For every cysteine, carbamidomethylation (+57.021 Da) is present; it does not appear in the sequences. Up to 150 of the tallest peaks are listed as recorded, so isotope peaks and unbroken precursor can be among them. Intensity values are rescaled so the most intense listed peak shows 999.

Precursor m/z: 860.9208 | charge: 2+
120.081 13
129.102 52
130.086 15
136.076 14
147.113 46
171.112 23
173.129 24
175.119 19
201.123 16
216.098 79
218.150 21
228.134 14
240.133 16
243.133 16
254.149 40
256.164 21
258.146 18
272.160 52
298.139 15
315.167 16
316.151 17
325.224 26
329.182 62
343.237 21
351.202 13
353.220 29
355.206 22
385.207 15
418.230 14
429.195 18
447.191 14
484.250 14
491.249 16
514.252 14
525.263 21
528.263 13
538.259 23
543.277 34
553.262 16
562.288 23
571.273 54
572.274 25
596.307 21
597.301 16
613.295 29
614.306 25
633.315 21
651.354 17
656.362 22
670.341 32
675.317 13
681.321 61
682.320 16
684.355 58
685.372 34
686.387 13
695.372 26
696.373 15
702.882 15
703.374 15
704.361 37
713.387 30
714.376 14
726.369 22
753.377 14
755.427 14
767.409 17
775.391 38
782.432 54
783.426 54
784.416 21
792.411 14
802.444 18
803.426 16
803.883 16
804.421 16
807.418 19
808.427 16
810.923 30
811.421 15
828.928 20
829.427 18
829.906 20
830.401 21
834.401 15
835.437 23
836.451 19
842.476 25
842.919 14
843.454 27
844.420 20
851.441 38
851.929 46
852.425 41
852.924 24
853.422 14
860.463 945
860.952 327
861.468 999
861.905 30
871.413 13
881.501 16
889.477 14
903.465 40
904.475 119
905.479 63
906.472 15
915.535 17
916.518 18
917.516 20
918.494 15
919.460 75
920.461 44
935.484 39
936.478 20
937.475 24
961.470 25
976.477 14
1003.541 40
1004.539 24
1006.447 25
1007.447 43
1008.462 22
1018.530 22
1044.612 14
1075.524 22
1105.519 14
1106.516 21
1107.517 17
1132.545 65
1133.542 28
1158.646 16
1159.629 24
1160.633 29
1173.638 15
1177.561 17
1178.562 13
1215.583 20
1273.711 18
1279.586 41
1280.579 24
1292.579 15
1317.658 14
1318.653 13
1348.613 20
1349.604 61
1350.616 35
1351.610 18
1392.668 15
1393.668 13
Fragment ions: y(1) +K at 147.113, y(2) +A at 218.150, y(5) +SDA at 491.249, y(6) +A at 562.288, y(7) +A at 633.315, y(8) +A at 704.361, y(9) +A at 775.391, y(10) +W at 961.470, y(11) +N at 1075.524, y(11)(2+) at 538.259, y(12) +G at 1132.545, y(13) +M(+15.99) at 1279.586, y(14) +L at 1392.668, y(15)(2+) +L at 753.377, b(2) +TN at 216.098, b(3) +L at 329.182, y(1)-H2O at 129.102, y(1)-NH3 at 130.086, y(2)-NH3 at 201.123, y(3)-NH3 at 272.160, y(13)-CH4SO at 1215.583, p-H2O(2+) at 851.929, p-H2O(2+) iso1 at 852.425, p-H2O(2+) iso2 at 852.924, p-H2O(2+) iso3 at 853.422, y(12) iso1 at 1133.542, y(13) iso1 at 1280.579, y(14) iso1 at 1393.668
Interpretation: TNLLM(+15.99)GNWAAAASDAAK (near certain)
Calculated mass: 1719.8250 Da
Precursor mass error: +1.2 ppm
Order not fixed by the main ion series: T1-N2, S13-A15

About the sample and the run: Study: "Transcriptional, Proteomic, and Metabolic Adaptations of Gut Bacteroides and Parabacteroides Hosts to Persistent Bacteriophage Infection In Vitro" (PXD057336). Digest: trypsin. Data were collected with HCD fragmentation on Orbitrap Exploris 480.